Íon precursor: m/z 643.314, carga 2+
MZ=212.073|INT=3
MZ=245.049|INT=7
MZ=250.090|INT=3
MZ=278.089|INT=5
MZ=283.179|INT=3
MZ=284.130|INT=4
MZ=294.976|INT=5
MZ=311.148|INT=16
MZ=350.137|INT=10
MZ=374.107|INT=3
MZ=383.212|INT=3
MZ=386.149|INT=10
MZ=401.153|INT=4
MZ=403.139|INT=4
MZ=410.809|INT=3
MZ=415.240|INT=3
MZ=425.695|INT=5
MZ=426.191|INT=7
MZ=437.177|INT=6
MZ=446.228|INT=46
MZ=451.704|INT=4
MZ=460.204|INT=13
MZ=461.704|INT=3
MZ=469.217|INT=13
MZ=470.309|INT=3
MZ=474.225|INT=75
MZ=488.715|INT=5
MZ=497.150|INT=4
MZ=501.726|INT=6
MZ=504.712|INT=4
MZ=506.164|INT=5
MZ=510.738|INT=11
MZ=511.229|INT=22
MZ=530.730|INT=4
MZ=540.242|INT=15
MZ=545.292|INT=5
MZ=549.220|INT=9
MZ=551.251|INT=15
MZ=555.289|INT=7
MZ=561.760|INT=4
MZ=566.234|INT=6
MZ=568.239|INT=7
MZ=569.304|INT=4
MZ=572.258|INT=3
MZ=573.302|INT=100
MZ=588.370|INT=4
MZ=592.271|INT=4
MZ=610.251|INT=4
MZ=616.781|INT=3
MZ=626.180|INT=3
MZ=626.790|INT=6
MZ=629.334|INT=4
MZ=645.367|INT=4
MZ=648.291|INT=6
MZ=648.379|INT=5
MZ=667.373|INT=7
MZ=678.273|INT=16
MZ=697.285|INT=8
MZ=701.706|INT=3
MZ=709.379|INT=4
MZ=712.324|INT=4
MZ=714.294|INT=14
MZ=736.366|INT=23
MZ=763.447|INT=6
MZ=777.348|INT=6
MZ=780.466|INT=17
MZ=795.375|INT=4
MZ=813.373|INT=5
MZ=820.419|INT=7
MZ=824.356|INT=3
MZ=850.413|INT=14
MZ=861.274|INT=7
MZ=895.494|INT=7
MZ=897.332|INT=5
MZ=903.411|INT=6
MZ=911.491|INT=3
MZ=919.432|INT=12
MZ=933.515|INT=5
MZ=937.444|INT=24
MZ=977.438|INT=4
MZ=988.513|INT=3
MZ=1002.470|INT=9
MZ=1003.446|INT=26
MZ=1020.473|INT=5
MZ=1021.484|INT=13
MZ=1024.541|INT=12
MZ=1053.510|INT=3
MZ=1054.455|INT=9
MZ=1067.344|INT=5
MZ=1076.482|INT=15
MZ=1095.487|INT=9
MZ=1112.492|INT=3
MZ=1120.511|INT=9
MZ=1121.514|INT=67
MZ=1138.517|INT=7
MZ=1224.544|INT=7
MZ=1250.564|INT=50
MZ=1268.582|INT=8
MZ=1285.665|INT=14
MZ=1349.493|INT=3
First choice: SPVVNAVLDENE [0.90]
Mods: none | Matched intensity: 7% | Source protein: Dihydrolipoyllysine-residue succinyltransferase component of 2-oxoglutarate dehydrogenase complex, mitochondrial (dlst-1, O45148) | Position in protein: 307-318 | Organism: Caenorhabditis elegans | Observed mass: 1284.613 Da | Stretches of unproven order: S1-V3, N5-V7, N11-E12
Annotation: 780.466 b8 | 1024.541 b10 | 1002.470 y9 | 895.494 b9 | 667.373 b7 | 903.411 y8 | 763.447 b8-NH3 | 506.164 y4

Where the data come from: The sample material stems from Caenorhabditis elegans. The proteins were cleaved with Glu-C.